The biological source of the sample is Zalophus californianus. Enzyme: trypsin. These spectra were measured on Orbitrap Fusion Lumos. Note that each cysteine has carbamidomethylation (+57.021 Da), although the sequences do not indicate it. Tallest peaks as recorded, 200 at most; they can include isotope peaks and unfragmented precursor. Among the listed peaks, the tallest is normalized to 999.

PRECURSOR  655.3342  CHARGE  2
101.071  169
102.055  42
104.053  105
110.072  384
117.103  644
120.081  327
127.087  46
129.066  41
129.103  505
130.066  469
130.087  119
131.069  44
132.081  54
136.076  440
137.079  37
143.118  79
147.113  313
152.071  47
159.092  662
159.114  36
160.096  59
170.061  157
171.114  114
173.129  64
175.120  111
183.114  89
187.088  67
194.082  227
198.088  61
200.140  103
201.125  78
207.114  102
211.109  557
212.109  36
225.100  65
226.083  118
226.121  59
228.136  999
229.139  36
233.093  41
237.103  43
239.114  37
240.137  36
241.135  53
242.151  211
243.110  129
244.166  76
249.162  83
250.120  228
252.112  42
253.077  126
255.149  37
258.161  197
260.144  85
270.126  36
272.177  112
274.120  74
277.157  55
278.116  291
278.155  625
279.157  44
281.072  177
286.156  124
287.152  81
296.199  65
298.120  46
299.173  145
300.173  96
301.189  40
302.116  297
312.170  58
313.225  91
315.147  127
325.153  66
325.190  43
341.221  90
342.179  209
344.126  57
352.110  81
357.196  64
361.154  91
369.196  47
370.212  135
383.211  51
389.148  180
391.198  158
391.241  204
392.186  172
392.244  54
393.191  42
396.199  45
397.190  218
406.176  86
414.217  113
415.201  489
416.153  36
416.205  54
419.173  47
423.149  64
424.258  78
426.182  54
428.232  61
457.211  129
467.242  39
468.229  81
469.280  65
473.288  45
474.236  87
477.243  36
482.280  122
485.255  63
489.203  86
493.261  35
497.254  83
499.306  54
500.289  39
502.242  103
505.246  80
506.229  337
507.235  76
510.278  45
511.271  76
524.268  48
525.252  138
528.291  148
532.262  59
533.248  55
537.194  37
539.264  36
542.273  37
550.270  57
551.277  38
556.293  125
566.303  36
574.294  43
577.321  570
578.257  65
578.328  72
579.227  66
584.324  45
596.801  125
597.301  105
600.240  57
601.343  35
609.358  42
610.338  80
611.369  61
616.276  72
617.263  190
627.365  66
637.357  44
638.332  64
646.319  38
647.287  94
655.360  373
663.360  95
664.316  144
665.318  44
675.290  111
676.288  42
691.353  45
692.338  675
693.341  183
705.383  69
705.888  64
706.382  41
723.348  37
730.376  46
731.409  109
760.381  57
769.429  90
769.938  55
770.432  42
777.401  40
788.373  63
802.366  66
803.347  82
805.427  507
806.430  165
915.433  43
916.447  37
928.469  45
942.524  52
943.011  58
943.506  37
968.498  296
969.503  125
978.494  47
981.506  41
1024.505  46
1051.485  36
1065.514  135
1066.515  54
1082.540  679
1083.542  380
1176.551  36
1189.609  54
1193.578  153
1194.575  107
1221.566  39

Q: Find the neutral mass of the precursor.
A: Subtract 1.00728 from the m/z and multiply the result by 2: 1308.654 Da.

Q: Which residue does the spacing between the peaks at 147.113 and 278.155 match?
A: gap=131.042; residue=methionine (M); residue mass=131.040

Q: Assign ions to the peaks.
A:
147.113,y1
278.155,y2
391.241,y3
577.321,y4
805.427,y6
968.498,y7
1082.540,y8
228.136,b2
342.179,b3
505.246,b4
129.103,y1-H2O
130.087,y1-NH3
260.144,y2-H2O
1065.514,y8-NH3
1193.578,y9-NH3
596.801,y9-H2O 2+
211.109,b2-NH3
325.153,b3-NH3
200.140,a2
391.198,internal NYI
392.186,internal YID
406.176,internal QNY
415.201,internal IDW
506.229,internal NYID
101.071,Q immonium
104.053,M immonium
136.076,Y immonium
159.092,W immonium
137.079,Y immonium iso1
160.096,W immonium iso1
229.139,b2 iso1
279.157,y2 iso1
392.244,y3 iso1
393.191,internal YID iso1
416.205,internal IDW iso1
507.235,internal NYID iso1
578.328,y4 iso1
597.301,y9-H2O 2+ iso1
806.430,y6 iso1
969.503,y7 iso1
1066.515,y8-NH3 iso1
1083.542,y8 iso1
1194.575,y9-NH3 iso1

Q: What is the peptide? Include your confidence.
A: {"VQNYIDWIMK": "confident"}

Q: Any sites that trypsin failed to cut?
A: It has none.

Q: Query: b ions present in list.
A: b2, b3 and b4.

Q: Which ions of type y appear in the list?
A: y1, y2, y3, y4, y6, y7 and y8.

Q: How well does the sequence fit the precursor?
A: The m/z calculates to 655.3341, so the error is +0.2 ppm.